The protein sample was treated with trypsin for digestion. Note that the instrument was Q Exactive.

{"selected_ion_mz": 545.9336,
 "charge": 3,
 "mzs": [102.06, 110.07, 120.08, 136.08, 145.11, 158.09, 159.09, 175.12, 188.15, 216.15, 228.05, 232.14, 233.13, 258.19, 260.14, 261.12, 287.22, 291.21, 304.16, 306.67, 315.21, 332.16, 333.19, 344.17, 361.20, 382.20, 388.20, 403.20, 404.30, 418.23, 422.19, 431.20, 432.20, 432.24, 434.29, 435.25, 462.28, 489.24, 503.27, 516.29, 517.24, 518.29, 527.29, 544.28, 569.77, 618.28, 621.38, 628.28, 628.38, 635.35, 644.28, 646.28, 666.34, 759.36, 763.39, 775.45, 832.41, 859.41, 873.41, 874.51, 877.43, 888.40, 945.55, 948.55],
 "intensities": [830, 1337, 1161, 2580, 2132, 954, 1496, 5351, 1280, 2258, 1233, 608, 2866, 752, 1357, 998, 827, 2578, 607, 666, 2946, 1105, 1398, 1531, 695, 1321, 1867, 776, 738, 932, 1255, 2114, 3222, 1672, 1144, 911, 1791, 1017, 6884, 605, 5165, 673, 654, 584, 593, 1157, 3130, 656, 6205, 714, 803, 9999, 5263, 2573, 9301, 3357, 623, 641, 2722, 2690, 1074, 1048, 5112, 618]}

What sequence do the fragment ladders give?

With m/z 545.9336 and charge 3+, the precursor has a neutral mass of 1634.779 Da.

y ladder from the C-terminus, baseline water + proton = 19.018:
y1 175.12: +156.10 = R
y2 361.20: +186.08 = W
y3 432.24: +71.04 = A
y4 503.27: +71.03 = A
y5 666.34: +163.07 = Y
y6 763.39: +97.05 = P
y7 877.43: +114.04 = N
MH+ - last y ion: 758.36 = a stretch of undetermined residues

Series: b; read from: N-terminus; start: a proton (1.007):
b1 260.14: +259.13 = D with the terminal +144.10
b2 388.20: +128.06 = Q
b3 517.24: +129.04 = E
b4 646.28: +129.04 = E
b5 759.36: +113.08 = L/I
b6 873.41: +114.05 = N

Assigned peptide [+144.1021]-DQEELNPYAAWR, theoretical mass 1634.781 Da. The ladders do not distinguish L from I.

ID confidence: secure, 99%
Explained peaks: 646.28 [b4], 763.39 [y6], 503.27 [y4], 175.12 [y1], 666.34 [y5], 517.24 [b3], 233.13 [PY-CO internal], 873.41 [b6], 136.08 [imm(Y)], 759.36 [b5], 145.11 [tag ion], 388.20 [b2], 432.24 [y3], 344.17 [y2-NH3], 159.09 [imm(W)], 260.14 [b1], 382.20 [y6²⁺], 618.28 [a4], 332.16 [PYA internal], 877.43 [y7], 489.24 [a3], 261.12 [PY internal], 158.09 [y1-NH3], 102.06 [imm(E)], 403.20 [PYAA internal], 361.20 [y2], 232.14 [a1]